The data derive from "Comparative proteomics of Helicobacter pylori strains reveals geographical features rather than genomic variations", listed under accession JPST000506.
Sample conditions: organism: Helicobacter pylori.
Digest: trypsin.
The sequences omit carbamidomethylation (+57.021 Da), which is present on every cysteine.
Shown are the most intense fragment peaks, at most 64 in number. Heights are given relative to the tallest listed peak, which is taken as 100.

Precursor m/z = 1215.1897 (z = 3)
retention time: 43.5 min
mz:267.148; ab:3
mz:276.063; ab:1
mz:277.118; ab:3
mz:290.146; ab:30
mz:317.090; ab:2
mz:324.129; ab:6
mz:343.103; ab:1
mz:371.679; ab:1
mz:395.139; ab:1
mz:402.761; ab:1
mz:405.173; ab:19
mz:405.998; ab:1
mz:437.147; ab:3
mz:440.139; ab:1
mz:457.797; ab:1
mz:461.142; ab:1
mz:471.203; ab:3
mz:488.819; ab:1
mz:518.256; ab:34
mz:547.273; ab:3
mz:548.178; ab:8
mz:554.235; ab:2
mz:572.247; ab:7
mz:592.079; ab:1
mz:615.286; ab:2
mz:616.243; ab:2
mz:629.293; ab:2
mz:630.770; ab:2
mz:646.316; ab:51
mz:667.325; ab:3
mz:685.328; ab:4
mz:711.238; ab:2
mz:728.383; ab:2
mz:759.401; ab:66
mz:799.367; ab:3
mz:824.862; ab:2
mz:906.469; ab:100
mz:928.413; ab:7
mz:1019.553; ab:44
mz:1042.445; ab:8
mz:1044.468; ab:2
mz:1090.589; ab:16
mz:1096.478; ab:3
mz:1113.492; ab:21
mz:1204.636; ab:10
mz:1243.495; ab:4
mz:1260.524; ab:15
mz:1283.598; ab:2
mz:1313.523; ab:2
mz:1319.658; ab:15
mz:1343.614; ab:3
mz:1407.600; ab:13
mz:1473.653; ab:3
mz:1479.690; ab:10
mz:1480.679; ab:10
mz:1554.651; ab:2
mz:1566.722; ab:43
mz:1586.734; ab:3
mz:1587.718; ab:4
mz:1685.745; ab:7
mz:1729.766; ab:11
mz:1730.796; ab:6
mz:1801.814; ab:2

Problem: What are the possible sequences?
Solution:
1. DAHFTLNENAM(+15.99)FFECAYSCDNALFLQLDDR (99%)

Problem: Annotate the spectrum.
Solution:
906.469: y7
759.401: y6
646.316: y5
1019.553: y8
1566.722: y13
518.256: y4
290.146: y2
1113.492: b10
405.173: y3
1090.589: y9
1260.524: b11
1319.658: y11
1407.600: b12
1729.766: y14
1204.636: y10
1479.690: y12
572.247: b5
928.413: b8
324.129: b3
1243.495: b11-NH3
685.328: b6
277.118: internal FE
799.367: b7
471.203: b4
667.325: b6-H2O
1096.478: b10-NH3
437.147: internal FEC
1554.651: b13
629.293: y5-NH3
630.770: b11^2+
554.235: b5-H2O
461.142: internal CDNA
276.063: internal CD
395.139: internal CAY

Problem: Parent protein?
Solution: X-Pro aminopeptidase (B0X56_07385, A0ABD6QVH3, Helicobacter pylori), residues 7 to 36 (not unique: other genes encoding it, 1).

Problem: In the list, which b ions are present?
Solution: b3, b4, b5, b6, b7, b8, b10, b11, b12 and b13.

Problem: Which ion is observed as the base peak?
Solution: The peak at m/z 906.469 is assigned to y7, which represents the last 7 residues (FLQLDDR), charge 1+.

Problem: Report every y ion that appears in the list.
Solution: y2, y3, y4, y5, y6, y7, y8, y9, y10, y11, y12, y13 and y14.